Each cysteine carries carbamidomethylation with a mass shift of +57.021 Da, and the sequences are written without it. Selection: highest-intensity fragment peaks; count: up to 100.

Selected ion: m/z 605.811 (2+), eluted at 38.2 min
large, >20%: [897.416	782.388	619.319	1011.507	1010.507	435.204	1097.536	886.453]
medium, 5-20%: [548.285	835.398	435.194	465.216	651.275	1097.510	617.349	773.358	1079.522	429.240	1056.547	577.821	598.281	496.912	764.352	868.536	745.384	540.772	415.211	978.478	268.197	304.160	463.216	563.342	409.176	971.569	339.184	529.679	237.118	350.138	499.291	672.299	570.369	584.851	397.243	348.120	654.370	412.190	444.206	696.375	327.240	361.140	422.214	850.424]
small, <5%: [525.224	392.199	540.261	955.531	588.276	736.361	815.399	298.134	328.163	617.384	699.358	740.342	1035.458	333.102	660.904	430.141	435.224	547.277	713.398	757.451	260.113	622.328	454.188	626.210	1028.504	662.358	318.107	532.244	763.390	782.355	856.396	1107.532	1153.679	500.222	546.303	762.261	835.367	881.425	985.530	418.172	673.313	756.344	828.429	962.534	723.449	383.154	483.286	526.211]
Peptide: ISLDYAIMER (99%)
Chemical formula: C53H87N13O17S
Matched intensity: 42%
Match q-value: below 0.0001
Protein match: mannose-1-phosphate guanylyltransferase (CCNA_03733, A0A0H3CDV9)
Residues: 247-256
Taxon: Caulobacter vibrioides
Fragment assignments: {"y2": 304.16, "internal DYA": 350.14, "y3-NH3": 418.17, "b4": 429.24, "y3": 435.20, "y9-H2O^2": 540.26, "y4": 548.29, "y5": 619.32, "y6": 782.39, "y7": 897.42, "y8": 1010.51, "y9-H2O": 1079.52, "y9": 1097.54}

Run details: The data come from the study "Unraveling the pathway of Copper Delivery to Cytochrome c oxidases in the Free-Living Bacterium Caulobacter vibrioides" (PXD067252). Biological source: Caulobacter vibrioides NA1000. Recorded for this sample: strain: NA1000; material: whole cells. The peptides result from digestion with trypsin. Mass spectrometer used: timsTOF Pro.